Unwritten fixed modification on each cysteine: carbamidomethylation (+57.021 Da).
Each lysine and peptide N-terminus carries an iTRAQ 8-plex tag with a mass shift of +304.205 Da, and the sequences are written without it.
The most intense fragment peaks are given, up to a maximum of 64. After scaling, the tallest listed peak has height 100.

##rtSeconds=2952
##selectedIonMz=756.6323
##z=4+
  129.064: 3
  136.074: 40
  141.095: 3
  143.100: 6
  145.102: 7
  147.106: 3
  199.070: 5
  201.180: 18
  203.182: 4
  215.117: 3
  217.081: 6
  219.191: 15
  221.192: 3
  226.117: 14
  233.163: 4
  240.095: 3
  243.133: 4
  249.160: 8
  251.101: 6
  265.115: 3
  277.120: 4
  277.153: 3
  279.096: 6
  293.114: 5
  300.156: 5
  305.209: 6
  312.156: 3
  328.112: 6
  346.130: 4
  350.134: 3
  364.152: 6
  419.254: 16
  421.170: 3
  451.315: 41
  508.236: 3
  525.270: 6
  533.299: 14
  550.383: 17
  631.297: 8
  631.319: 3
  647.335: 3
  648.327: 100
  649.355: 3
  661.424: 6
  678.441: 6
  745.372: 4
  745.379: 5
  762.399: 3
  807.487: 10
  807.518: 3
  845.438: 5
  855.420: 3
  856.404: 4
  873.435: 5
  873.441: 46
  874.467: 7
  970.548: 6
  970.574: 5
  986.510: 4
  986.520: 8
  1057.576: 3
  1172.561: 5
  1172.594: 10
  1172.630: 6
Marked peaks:
451.315: y1
550.383: y2
678.441: y3
807.487: y4
970.548: y5
419.254: b1
533.299: b2
648.327: b3
745.379: b4
873.435: b5
986.520: b6
1172.594: b8
661.424: y3-NH3
631.297: b3-NH3
855.420: b5-H2O
856.404: b5-NH3
845.438: a5
199.070: internal-ES-H2O
217.081: internal-ES
226.117: internal-PQ
243.133: internal-IE
249.160: internal-YI-CO
251.101: internal-DY-CO
277.120: internal-EF
277.153: internal-YI
279.096: internal-DY
293.114: internal-YE
300.156: internal-LAD
350.134: internal-ADY
364.152: internal-SEF
421.170: internal-YEQ
136.074: imm Y
Interpretation: NNDPQLADYIESEFLYEQVK
Match confidence: 99%
PTMs: only the fixed ones; Elemental formula: C122[13C]14H207N31[15N]2O44; Error: -12.7 ppm; Cleavages seen: 12 of 19; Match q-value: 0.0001; Neutral mass: 3022.500 Da; Residues the ladder does not order: A7-D8, Y9-L15

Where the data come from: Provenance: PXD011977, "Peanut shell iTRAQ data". The material is from Arachis hypogaea. Recorded for this sample: run type: fraction series; material: shell; extract: high-pH reversed-phase peptide fraction; itraq channels: mixed treatment conditions. Enzyme: trypsin. Source instrument: TripleTOF 5600.